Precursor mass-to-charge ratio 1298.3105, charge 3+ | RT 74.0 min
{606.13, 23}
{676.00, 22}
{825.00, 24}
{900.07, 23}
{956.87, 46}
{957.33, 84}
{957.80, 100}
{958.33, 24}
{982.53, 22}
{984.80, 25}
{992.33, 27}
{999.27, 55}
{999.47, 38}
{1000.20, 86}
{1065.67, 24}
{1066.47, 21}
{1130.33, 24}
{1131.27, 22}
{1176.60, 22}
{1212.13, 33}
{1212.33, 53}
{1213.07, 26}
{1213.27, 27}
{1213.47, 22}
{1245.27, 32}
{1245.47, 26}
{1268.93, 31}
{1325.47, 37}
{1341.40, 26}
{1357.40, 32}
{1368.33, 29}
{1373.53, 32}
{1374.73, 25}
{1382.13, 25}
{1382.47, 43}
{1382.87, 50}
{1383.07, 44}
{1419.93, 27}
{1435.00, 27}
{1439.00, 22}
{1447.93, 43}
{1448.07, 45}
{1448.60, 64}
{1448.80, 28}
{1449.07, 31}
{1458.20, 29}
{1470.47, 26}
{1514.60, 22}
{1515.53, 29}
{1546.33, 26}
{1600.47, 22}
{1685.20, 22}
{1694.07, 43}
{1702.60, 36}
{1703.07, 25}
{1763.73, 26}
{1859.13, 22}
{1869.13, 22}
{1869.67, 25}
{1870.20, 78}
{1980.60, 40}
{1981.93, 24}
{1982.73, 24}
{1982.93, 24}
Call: [+304.2071]-ADN[+0.9840]NFNK[+304.2071]EQQNAFYEILNMPNLNEEQR
Match confidence: very low, 25%
Other contenders: [+304.2071]-ADNNFNK[+304.2071]EQQ[+0.9840]NAFYEILNMPNLNEEQR, very low, 15%; [+304.2071]-ADNNFNK[+304.2071]EQQN[+0.9840]AFYEILNMPNLNEEQR, very low, 10%; [+304.2071]-ADNNFNK[+304.2071]EQ[+0.9840]QNAFYEILNMPNLNEEQR, very low, 10%; anything else, low, 40%
Positional isomers that this scan does not fully resolve.
Neutral mass: 3891.910 Da
Matched peaks for the first candidate:
m/z 606.13: b3
m/z 900.07: b10²⁺
m/z 957.33: b11²⁺
m/z 992.33: b12²⁺
m/z 999.27: y8
m/z 1065.67: b13²⁺
m/z 1130.33: y9
m/z 1212.33: b15²⁺
m/z 1268.93: b16²⁺
m/z 1325.47: b17²⁺
m/z 1357.40: y11
m/z 1382.47: b18²⁺
m/z 1439.00: b19-NH3²⁺ or b19-H2O²⁺
m/z 1448.07: b19²⁺
m/z 1470.47: y12
m/z 1514.60: a8
m/z 1980.60: y16

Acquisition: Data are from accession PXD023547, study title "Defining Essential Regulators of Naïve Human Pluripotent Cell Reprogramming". Sample species: Homo sapiens. Experimental condition: material: pluripotent stem cell chromatin; extract: anti-PCGF3+5 chromatin immunoprecipitation (RIME). For digestion, trypsin was used. Fragmentation by CID; spectra measured on Orbitrap Fusion Lumos. Low-resolution MS/MS; allow 0.5 m/z on fragment masses.